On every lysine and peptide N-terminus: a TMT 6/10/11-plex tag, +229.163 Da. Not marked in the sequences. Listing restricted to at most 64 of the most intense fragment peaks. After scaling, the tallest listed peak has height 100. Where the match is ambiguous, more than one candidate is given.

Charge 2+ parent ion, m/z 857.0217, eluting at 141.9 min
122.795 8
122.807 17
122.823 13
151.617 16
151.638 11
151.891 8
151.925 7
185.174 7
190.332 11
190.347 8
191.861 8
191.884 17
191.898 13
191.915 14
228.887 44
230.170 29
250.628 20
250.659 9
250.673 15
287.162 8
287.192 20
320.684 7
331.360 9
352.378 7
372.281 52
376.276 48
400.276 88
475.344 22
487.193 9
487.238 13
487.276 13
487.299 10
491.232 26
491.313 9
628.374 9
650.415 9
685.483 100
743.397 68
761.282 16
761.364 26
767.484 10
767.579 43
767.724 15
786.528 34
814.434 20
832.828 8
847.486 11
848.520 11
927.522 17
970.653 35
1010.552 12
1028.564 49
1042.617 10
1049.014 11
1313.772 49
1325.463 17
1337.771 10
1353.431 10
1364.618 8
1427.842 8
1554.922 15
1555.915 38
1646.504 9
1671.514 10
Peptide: GLPMDALTPLVK
Match confidence: very strong
Next best: n/a
Theoretical neutral mass: 1712.0312 Da
Error: -1.4 ppm
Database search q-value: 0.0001
Species: Lacticaseibacillus rhamnosus
Residues the ladder does not order: P3-M4, P9-L10
Fragment annotation:
whole tag	230.170
b1	287.192
a2	372.281
y1	376.276
b2	400.276
y2	475.344
b4	628.374
y4	685.483
b5	743.397
y5	786.528
b6	814.434
b7	927.522
y7	970.653
b8-H2O	1010.552
b8	1028.564
y10	1313.772
b11	1337.771

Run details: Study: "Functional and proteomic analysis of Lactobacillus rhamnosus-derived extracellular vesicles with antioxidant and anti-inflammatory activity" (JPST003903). The sample comes from Lacticaseibacillus rhamnosus. Vesicles lysed in 8 M urea, reduced with DTT, alkylated with iodoacetamide, trypsin digested, C18 desalted, TMT 6-plex labelled and pooled; nano-LC on PepMap C18 50 cm, 180 min gradient, Orbitrap Exploris 480. Experimental condition: strain: BS-Pro-8 (KCTC 15876BP); material: bacterial vesicles (extracellular vesicles and cell-derived vesicles, pooled); method: TMT 6-plex, nano-LC C18, Orbitrap Exploris 480; tmt channels: extracellular vesicles and cell-derived vesicles. Digested with trypsin. Dissociation method: HCD.